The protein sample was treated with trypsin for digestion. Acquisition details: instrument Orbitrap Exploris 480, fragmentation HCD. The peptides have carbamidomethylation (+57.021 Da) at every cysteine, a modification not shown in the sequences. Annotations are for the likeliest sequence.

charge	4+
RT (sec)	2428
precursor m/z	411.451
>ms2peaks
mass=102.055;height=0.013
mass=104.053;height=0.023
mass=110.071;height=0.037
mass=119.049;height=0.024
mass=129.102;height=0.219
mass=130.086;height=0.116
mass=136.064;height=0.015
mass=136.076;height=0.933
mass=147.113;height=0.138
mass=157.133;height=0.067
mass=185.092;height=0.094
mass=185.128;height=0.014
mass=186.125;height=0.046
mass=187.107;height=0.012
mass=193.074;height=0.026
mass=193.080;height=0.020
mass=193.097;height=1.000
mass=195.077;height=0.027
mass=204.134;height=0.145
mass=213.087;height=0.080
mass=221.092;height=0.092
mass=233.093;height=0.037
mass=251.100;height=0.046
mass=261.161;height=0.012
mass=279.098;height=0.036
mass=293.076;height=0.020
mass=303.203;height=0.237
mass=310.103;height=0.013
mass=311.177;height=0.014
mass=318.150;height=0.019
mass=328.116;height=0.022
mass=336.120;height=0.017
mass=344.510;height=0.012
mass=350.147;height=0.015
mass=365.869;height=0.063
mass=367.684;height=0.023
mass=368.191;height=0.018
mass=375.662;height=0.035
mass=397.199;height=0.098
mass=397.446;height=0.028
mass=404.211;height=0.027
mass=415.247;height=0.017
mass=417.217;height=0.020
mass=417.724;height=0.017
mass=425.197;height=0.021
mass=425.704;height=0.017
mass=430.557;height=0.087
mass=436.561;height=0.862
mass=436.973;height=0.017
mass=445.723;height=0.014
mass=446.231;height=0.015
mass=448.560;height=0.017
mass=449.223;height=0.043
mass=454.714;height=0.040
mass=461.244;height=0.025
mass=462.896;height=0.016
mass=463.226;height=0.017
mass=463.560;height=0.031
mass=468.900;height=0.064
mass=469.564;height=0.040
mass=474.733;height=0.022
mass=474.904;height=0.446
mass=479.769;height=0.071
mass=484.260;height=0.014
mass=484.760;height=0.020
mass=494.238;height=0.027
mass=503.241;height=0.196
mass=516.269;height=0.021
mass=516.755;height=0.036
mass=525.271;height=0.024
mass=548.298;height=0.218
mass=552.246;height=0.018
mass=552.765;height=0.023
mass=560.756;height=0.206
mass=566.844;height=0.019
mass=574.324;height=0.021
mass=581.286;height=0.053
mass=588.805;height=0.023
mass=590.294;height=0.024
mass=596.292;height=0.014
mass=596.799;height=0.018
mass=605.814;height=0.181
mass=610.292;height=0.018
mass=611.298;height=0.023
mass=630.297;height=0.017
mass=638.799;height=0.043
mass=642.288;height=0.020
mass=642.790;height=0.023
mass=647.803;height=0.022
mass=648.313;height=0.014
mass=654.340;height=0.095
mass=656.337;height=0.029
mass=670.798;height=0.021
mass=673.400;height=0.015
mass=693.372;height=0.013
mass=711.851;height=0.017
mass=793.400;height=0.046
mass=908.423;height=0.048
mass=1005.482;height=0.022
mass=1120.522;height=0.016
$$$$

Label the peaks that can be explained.
147.113 is y1; 204.134 is y2; 303.203 is y3; 574.324 is y6; 415.247 is y8++; 479.769 is y9++; 548.298 is y10++; 365.869 is y10+++; 605.814 is y11++; 404.211 is y11+++; 654.340 is y12++; 436.561 is y12+++; 711.851 is y13++; 474.904 is y13+++; 221.092 is b2; 336.120 is b3; 670.798 is b12++; 129.102 is y1-H2O; 130.086 is y1-NH3; 186.125 is y2-H2O; 187.107 is y2-NH3; 193.097 is a2; 185.092 is int DP-CO; 213.087 is int DP; 279.098 is int YD; 328.116 is int DPD; 350.147 is int PDH; 102.055 is E immonium; 110.071 is H immonium; 136.076 is Y immonium

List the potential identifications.
GYDPDHERVVGDVGK
Estimated probability: 99%

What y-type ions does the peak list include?
y1, y2, y3, y6, y8, y9, y10, y11, y12 and y13.

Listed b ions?
b2, b3 and b12.

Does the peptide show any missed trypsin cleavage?
Missed cleavages: 1; C-terminal to R8.

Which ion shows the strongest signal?
The peak at m/z 193.097 is assigned to a2, which represents the first 2 residues (GY), charge 1+, minus CO.